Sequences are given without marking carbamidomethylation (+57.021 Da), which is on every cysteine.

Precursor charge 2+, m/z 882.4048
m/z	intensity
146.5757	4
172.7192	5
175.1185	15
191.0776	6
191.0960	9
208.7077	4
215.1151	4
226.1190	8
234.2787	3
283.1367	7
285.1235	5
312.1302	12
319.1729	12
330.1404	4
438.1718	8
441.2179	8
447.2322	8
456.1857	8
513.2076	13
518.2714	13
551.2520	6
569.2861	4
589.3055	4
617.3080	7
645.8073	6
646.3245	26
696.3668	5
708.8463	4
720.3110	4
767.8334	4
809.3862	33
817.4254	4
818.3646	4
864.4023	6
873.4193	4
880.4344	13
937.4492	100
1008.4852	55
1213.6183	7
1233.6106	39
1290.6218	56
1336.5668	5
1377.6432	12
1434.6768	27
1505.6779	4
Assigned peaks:
- y1 +R, 175.1185
- y3 +GS, 319.1729
- y5 +GA, 447.2322
- y6 +A, 518.2714
- y7 +A, 589.3055
- y8 +G, 646.3245
- y9 +Y, 809.3862
- y10 +A, 880.4344
- y11 +G, 937.4492
- y12 +A, 1008.4852
- y14 +PQ, 1233.6106
- y14²⁺, 617.3080
- y15 +G, 1290.6218
- y15²⁺, 645.8073
- y16 +S, 1377.6432
- y17 +G, 1434.6768
- b5, 330.1404
- y17-H2O²⁺, 708.8463
- b5-H2O, 312.1302
- b7-H2O, 456.1857
- b8-H2O, 513.2076
- int PQ, 226.1190
Leading candidate: GGSGAGSGPQAGAYGAAGAGSR
Probability correct: 0.99
Competing matches: nothing close
PTMs: none
Elemental formula: C70H110N26O28
Mass error: -1.8 ppm
Cleavages seen: 14 of 21
Measured neutral mass: 1762.795 Da

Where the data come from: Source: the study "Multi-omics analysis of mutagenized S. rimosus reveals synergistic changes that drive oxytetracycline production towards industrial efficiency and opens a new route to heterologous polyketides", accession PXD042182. Derived from Streptomyces rimosus subsp. rimosus. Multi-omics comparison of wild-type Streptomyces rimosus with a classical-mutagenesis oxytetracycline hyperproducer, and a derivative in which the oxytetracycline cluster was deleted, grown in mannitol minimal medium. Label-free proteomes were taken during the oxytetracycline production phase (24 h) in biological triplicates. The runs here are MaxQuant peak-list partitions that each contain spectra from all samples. Experimental condition: material: cells. Protease for the digest: trypsin. Spectra from Q Exactive HF. Processing: isotope clusters collapsed and converted to charge 1; other peaks left as measured.